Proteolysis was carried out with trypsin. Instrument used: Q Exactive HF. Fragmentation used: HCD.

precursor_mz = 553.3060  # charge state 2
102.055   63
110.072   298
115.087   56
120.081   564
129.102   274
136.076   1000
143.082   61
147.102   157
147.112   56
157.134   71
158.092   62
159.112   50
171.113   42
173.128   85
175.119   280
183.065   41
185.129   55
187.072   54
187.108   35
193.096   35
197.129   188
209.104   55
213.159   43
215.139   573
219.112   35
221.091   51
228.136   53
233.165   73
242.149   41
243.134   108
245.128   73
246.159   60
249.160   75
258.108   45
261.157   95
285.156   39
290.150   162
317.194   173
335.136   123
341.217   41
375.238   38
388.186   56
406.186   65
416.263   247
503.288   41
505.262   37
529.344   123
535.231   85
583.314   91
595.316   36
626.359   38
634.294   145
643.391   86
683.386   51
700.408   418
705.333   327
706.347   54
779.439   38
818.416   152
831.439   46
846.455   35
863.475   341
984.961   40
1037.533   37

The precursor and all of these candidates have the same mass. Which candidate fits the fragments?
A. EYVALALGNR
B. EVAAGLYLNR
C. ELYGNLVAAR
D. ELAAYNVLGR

C - ELYGNLVAAR. Looking at matched b and y ions, we get 2 for A, 1 for B, 9 for C and 3 for D.

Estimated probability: 99%
Fragment matches:
- y_1, 175.119
- y_2, 246.159
- y_3, 317.194
- y_4, 416.263
- y_5, 529.344
- y_6, 643.391
- y_7, 700.408
- y_8, 863.475
- b_2, 243.134
- y_1-NH3, 158.092
- y_6-NH3, 626.359
- y_7-NH3, 683.386
- y_8-NH3, 846.455
- b_3-H2O, 388.186
- a_1, 102.055
- a_2, 215.139
- VA internal, 171.113
- YG-CO internal, 193.096
- LV internal, 213.159
- YG internal, 221.091
- NL internal, 228.136
- VAA internal, 242.149
- GNL internal, 285.156
- YGN internal, 335.136
- imm(Y), 136.076
Apparently also in the isolation window: AAFLAVEAC[Carbamidomethyl]R, 2+, precursor 554.28. Ions: b_2 143.082, b_3 290.150, y_3 406.186, y_4 535.231, y_6 705.333, y_7 818.416